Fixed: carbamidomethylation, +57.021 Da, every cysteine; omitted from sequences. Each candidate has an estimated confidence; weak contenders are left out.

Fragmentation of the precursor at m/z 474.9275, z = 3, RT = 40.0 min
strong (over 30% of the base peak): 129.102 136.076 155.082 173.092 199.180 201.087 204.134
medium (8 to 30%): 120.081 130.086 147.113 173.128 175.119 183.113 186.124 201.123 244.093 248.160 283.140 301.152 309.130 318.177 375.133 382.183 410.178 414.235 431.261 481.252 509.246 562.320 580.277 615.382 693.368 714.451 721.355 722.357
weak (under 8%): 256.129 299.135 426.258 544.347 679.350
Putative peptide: AEVTGNHVALLNGK
Est. probability: 99%
PTMs: none | Elemental formula: C61H103N19O20 | Monoisotopic mass: 1421.7627 Da | Explained intensity: 64% | Observed mass: 1421.761 Da | Residues the ladder does not order: A1-E2, T4-N6
Interpreted peaks: 129.10 y1-H2O, 130.09 y1-NH3, 147.11 y1, 173.09 a2, 173.13 internal VT-CO, 183.11 internal VT-H2O, 186.12 y2-H2O, 201.09 b2, 201.12 internal VT, 204.13 y2, 301.15 y3-NH3, 309.13 internal GNH, 318.18 y3, 410.18 internal TGNH, 414.24 y4-NH3, 426.26 y8 2+, 431.26 y4, 544.35 y5, 562.32 y11 2+, 615.38 y6, 714.45 y7

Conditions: Enzyme: trypsin. Mass spectrometer used: Q Exactive.